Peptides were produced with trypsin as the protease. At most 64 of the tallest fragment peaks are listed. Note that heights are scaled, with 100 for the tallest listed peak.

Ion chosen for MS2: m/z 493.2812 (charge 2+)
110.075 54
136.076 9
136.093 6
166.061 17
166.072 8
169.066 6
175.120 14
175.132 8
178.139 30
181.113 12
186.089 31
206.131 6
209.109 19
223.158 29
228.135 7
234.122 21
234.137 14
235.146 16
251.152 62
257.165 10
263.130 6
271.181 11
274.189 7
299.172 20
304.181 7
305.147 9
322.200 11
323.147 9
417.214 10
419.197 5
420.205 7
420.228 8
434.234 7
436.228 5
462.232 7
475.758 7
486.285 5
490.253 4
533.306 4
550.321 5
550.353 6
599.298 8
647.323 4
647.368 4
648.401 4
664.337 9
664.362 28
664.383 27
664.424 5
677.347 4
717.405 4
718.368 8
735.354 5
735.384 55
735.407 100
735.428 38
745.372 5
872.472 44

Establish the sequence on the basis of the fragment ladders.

Taking the precursor at m/z 493.2812 with its charge of 2+, we get a neutral mass of 984.548 Da.

y series | from C-terminus | start H2O + H+ (19.018):
y1 175.120: +156.102 = R
y2 274.189: +99.069 = V
y? 664.383: +390.194 = a gap of unknown composition
y? 735.407: +71.024 = A
y? 872.472: +137.065 = H
MH+ minus the last y ion: 113.08 = L/I

Series: b; read from: N-terminus; start: a proton (1.007):
b2 251.152: +250.145 = tentatively H + L/I, order unknown
b4 436.228: +185.076 = tentatively A + N, or G + Q, order unknown

Between the cleavages of b 436.228 and y 664.383, by the precursor mass: 114.05 = N
Between the cleavages of b 436.228 and y 274.189, by the precursor mass: 276.15 = tentatively L/I + Y, order unknown

Reading, N- to C-terminus: LHAN[276.15]VR (unresolved stretches are given as masses). Any L could be I.

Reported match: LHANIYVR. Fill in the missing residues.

276.15 = IY (calculated 276.147)
Its calculated mass is 984.550 Da, and the precursor gives 984.548.

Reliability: 0.99
Fragment matches: {"735.41": "y6", "251.15": "b2", "872.47": "y7", "223.16": "a2", "664.38": "y5", "299.17": "internal ANI", "175.12": "y1", "257.17": "y2-NH3", "136.08": "imm Y", "323.15": "internal HAN", "420.23": "y3-NH3", "304.18": "b3-H2O", "274.19": "y2", "436.23": "b4", "533.31": "y4-NH3"}